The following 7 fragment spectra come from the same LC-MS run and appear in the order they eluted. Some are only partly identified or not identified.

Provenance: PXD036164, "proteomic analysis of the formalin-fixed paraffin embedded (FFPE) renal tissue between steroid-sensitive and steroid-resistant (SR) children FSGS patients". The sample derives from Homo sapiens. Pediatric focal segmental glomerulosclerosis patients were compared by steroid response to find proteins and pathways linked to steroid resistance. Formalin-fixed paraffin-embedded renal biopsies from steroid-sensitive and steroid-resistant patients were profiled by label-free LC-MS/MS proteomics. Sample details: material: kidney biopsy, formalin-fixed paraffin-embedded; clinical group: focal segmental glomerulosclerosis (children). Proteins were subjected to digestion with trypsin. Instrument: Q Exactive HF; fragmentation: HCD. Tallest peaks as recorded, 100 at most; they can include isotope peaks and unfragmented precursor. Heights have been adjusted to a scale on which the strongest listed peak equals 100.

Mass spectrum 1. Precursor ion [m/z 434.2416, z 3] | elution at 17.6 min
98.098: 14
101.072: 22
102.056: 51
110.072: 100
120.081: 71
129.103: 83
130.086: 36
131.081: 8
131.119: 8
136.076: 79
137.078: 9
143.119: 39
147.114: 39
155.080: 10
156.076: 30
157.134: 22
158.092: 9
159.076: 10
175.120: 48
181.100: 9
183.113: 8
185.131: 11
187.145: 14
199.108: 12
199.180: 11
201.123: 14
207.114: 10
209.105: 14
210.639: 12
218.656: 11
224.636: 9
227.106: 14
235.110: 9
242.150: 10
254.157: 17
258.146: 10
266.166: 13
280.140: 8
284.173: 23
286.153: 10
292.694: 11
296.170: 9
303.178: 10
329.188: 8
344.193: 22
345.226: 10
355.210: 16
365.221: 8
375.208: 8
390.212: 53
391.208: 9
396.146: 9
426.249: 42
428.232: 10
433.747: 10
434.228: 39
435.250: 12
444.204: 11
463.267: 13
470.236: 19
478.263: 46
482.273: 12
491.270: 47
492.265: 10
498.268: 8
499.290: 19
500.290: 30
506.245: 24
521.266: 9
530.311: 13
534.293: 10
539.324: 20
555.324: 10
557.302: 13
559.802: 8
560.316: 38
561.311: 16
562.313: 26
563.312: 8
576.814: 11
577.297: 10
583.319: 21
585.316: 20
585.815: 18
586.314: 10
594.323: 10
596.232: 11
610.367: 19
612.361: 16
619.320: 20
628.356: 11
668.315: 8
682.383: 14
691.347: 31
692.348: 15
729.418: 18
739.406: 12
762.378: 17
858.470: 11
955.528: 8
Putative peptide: K(+14.02)SNFAEALAAHK (prob. 90%)
Chemical formula: C58H93N17O17
Matched peaks: 147.114 = y1, 284.173 = y2, 355.210 = y3, 426.249 = y4, 539.324 = y5, 610.367 = y6, 739.406 = y7, 344.193 = b3, 491.270 = b4, 691.347 = b6, 762.378 = b7, 129.103 = y1-H2O, 130.086 = y1-NH3, 463.267 = a4, 428.232 = precursor-H2O³⁺, 280.140 = int AAH, 102.056 = immonium E, 110.072 = immonium H, 120.081 = immonium F, 692.348 = b6 M+1

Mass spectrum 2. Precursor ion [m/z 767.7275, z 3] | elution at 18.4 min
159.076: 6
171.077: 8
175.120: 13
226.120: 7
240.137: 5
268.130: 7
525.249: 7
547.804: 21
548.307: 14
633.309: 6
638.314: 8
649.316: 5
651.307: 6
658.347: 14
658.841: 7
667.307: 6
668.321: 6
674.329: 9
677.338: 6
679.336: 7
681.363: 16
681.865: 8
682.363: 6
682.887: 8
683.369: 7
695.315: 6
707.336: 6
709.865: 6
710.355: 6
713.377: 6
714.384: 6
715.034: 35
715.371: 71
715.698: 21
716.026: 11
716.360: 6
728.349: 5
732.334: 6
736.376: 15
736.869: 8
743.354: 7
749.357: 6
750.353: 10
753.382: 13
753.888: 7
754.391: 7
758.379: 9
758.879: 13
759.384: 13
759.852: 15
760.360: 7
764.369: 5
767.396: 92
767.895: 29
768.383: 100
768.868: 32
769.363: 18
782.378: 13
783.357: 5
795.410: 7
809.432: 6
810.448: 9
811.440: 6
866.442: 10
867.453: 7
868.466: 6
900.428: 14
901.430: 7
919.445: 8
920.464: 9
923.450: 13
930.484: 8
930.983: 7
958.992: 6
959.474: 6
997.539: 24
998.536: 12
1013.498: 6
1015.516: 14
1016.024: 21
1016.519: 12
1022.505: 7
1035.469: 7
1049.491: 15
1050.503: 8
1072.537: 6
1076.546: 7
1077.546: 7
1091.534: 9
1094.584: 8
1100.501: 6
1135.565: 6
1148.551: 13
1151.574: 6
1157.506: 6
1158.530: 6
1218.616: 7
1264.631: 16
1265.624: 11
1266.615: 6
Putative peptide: TGP(+15.99)P(+15.99)GPSGISGPP(+15.99)GPP(+15.99)GPAGKEGLR (prob. 35%)
Matched peaks: 175.120 = y1, 997.539 = y10, 1094.584 = y11, 547.804 = y11²⁺, 681.363 = y14²⁺, 709.865 = y15²⁺, 753.382 = y16²⁺, 930.484 = y20²⁺, 958.992 = y21²⁺, 1015.516 = y22²⁺, 715.034 = y23³⁺, 159.076 = b2, 810.448 = y8-NH3, 1091.534 = y24-H2O²⁺, 548.307 = y11²⁺ M+1, 681.865 = y14²⁺ M+1, 682.363 = y14²⁺ M+2, 715.371 = y23³⁺ M+1, 753.888 = y16²⁺ M+1, 754.391 = y16²⁺ M+2, 930.983 = y20²⁺ M+1, 998.536 = y10 M+1, 1016.024 = y22²⁺ M+1, 1016.519 = y22²⁺ M+2

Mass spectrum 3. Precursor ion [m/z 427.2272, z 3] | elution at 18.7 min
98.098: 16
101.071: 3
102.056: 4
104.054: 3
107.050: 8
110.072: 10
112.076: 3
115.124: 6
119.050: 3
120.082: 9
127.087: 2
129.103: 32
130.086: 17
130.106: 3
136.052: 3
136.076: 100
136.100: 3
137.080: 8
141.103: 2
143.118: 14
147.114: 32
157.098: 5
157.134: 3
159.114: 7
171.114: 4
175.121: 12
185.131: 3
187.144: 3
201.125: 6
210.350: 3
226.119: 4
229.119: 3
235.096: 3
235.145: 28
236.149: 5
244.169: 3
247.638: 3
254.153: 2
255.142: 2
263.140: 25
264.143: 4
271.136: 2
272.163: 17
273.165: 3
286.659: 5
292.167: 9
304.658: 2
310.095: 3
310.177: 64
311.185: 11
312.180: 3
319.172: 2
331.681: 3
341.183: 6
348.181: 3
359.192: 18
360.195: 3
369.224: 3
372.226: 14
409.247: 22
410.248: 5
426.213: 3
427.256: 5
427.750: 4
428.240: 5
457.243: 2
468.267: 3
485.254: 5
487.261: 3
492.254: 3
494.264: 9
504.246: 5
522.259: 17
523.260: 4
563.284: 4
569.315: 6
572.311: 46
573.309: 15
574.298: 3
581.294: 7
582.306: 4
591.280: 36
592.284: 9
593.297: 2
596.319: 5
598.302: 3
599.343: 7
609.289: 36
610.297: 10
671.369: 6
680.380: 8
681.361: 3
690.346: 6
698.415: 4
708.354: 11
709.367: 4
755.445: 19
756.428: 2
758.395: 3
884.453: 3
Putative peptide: K(+14.02)ESYSVYVYK (prob. 85%)
Chemical formula: C61H90N12O18
Matched peaks: 147.114 = y1, 310.177 = y2, 409.247 = y3, 572.311 = y4, 286.659 = y4²⁺, 272.163 = b2, 359.192 = b3, 522.259 = b4, 609.289 = b5, 708.354 = b6, 129.103 = y1-H2O, 130.086 = y1-NH3, 292.167 = y2-H2O, 254.153 = b2-H2O, 341.183 = b3-H2O, 504.246 = b4-H2O, 591.280 = b5-H2O, 690.346 = b6-H2O, 115.124 = a1, 244.169 = a2, 494.264 = a4, 581.294 = a5, 235.145 = int VY-CO, 263.140 = int VY, 102.056 = immonium E, 136.076 = immonium Y, 130.106 = y1-H2O M+1, 137.080 = immonium Y M+1, 236.149 = int VY-CO M+1, 264.143 = int VY M+1, 273.165 = b2 M+1, 360.195 = b3 M+1, 410.248 = y3 M+1, 523.260 = b4 M+1, 573.309 = y4 M+1, 592.284 = b5-H2O M+1, 610.297 = b5 M+1

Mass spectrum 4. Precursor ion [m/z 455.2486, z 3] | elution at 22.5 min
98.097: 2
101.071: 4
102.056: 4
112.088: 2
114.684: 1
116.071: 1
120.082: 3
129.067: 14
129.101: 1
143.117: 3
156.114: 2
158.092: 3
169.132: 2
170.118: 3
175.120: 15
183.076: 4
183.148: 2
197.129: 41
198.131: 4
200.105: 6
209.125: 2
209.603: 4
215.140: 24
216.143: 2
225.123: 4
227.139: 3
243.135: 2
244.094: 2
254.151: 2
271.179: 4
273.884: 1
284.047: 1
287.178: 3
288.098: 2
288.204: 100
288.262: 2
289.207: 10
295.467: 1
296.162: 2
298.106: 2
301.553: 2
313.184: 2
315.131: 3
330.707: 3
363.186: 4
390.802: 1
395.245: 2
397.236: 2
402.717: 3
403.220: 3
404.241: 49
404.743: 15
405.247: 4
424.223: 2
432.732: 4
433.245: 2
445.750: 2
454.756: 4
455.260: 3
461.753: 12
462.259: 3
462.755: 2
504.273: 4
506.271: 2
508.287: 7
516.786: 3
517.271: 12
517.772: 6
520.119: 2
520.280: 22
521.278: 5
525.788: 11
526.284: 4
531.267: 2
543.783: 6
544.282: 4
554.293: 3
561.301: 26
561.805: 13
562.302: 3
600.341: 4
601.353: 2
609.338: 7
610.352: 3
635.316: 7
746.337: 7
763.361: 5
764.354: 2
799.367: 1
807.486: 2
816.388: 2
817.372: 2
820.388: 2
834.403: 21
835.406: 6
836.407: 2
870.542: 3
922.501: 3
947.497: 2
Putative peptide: unassigned

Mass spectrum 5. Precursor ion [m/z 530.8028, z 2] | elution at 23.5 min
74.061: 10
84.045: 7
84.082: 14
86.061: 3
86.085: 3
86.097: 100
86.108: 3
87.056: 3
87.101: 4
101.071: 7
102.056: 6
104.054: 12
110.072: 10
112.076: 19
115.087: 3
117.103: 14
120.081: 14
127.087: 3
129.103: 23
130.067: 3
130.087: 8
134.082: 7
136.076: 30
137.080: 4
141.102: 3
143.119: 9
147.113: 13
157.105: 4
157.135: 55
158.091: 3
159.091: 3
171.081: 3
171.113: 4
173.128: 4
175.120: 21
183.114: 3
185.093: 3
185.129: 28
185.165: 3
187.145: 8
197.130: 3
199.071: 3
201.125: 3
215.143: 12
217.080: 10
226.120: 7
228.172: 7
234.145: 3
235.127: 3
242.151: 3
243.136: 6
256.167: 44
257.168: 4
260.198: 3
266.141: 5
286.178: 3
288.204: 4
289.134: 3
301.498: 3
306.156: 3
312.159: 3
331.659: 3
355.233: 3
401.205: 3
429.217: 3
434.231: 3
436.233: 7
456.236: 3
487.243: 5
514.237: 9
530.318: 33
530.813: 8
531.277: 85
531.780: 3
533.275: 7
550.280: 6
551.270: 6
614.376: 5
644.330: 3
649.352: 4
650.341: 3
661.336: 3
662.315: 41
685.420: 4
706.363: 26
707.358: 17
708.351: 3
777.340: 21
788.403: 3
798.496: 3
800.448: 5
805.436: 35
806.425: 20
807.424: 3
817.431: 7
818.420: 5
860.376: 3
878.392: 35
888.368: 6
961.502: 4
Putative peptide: VK(+27.99)VGVNGFGR (prob. 55%) / (+27.99)-VKVGVNGFGR (prob. 30%)
Positional isomers that this scan does not fully resolve.
Matched peaks for the first candidate: 175.120 = y1, 436.233 = y4, 550.280 = y5, 649.352 = y6, 706.363 = y7, 805.436 = y8, 256.167 = b2, 355.233 = b3, 158.091 = y1-NH3, 788.403 = y8-NH3, 228.172 = a2, 87.056 = immonium N, 120.081 = immonium F, 257.168 = b2 M+1

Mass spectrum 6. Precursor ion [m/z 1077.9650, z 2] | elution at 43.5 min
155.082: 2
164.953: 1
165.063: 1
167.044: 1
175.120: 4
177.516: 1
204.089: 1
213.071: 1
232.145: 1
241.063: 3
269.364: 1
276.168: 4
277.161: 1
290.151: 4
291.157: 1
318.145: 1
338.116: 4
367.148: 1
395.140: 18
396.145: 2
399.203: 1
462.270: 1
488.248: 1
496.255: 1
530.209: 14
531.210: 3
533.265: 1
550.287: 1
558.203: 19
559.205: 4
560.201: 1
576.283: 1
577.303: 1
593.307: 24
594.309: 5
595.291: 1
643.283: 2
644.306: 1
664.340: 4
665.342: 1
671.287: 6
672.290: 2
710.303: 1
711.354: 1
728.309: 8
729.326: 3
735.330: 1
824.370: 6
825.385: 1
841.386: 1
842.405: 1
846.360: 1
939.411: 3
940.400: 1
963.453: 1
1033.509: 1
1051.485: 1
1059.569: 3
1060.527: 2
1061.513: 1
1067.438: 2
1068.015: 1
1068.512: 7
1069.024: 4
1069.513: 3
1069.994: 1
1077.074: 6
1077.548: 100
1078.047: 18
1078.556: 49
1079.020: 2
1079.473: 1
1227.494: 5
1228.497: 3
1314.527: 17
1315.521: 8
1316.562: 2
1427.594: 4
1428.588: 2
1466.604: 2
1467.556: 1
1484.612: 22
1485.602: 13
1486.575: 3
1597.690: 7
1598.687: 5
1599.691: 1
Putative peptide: C(+39.99)PPGYIGLSC(+57.02)QDC(+57.02)APGYTR (prob. 75%)
Matched peaks: 175.120 = y1, 276.168 = y2, 496.255 = y4, 593.307 = y5, 664.340 = y6, 824.370 = y7, 939.411 = y8, 1067.438 = y9, 1227.494 = y10, 1314.527 = y11, 1427.594 = y12, 1484.612 = y13, 1597.690 = y14, 241.063 = b2, 338.116 = b3, 395.140 = b4, 558.203 = b5, 671.287 = b6, 728.309 = b7, 841.386 = b8, 576.283 = y5-NH3, 1466.604 = y13-H2O, 710.303 = b7-H2O, 213.071 = a2, 530.209 = a5, 155.082 = int PG, 318.145 = int PGY, 488.248 = int PGYIG, 396.145 = b4 M+1, 531.210 = a5 M+1, 559.205 = b5 M+1, 594.309 = y5 M+1, 665.342 = y6 M+1, 672.290 = b6 M+1, 1228.497 = y10 M+1, 1315.521 = y11 M+1, 1428.588 = y12 M+1, 1485.602 = y13 M+1, 1598.687 = y14 M+1, 1599.691 = y14 M+2

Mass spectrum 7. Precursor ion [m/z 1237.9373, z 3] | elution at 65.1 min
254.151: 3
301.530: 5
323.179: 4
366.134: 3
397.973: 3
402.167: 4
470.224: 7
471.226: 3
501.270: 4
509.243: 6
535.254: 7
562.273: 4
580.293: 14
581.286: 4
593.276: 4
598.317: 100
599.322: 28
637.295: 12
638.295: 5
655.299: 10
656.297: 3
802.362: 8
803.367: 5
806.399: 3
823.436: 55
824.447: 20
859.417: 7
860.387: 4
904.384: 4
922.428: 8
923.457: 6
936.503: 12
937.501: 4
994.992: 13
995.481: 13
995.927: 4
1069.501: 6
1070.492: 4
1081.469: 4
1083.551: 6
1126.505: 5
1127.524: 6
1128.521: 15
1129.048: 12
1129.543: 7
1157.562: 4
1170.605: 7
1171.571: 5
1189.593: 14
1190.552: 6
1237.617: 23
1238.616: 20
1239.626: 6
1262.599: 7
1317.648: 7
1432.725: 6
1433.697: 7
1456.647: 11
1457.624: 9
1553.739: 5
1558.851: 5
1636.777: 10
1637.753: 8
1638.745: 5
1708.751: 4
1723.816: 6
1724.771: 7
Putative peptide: TGDAGPVGPP(+15.99)GP(+15.99)P(+15.99)GPPGPP(+15.99)GPPSAGFDFSFLPQPPQEK (prob. 15%) / TGDAGPVGP(+15.99)PGPP(+15.99)GPP(+15.99)GPP(+15.99)GPPSAGFDFSFLPQPPQEK (prob. 15%)
Positional isomers that this scan does not fully resolve.
Matched peaks for the first candidate: 501.270 = y4, 598.317 = y5, 823.436 = y7, 936.503 = y8, 1170.605 = y10, 1432.725 = y12, 1636.777 = y14, 994.992 = y18²⁺, 402.167 = b5, 655.299 = b8, 922.428 = b11, 1456.647 = b17, 1553.739 = b18, 1723.816 = b20, 581.286 = y5-NH3, 806.399 = y7-NH3, 637.295 = b8-H2O, 254.151 = int GPV, 535.254 = int P(+15.99)P(+15.99)GPPG, 599.322 = y5 M+1, 638.295 = b8-H2O M+1, 656.297 = b8 M+1, 937.501 = y8 M+1